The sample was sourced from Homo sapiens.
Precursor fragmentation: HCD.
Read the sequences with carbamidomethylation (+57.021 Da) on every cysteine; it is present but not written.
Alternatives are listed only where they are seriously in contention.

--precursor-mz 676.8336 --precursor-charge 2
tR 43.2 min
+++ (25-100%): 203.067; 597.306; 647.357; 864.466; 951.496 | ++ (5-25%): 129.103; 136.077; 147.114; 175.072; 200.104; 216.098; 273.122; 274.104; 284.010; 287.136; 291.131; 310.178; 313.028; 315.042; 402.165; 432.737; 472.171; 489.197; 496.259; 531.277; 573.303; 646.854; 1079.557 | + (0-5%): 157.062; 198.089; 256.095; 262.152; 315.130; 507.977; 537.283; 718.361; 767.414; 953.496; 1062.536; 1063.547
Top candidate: SDAQSPAVTWYK 99%
Modifications: none
Molecular formula: C61H89N15O20
Calculated mass: 1351.6408 Da
Mass error: +8.7 ppm
Explained intensity: 79%
Taxon: Homo sapiens
Observed mass: 1351.653 Da
Order not shown by the fragments: S1-D2, A7-V8
Ion assignments:
147.114 y1
310.178 y2
496.259 y3
597.306 y4
767.414 y6
864.466 y7
432.737 y7^2
951.496 y8
1079.557 y9
203.067 b2
274.104 b3
402.165 b4
489.197 b5
129.103 y1-H2O
1062.536 y9-NH3
531.277 y9-H2O^2
256.095 b3-H2O
472.171 b5-NH3
175.072 a2
198.089 int(QS-H2O)
200.104 int(AQ)
216.098 int(QS)
287.136 int(AQS)
315.130 int(DAQ)
718.361 int(PAVTWY)
136.077 imm(Y)
1063.547 y9-NH3 iso1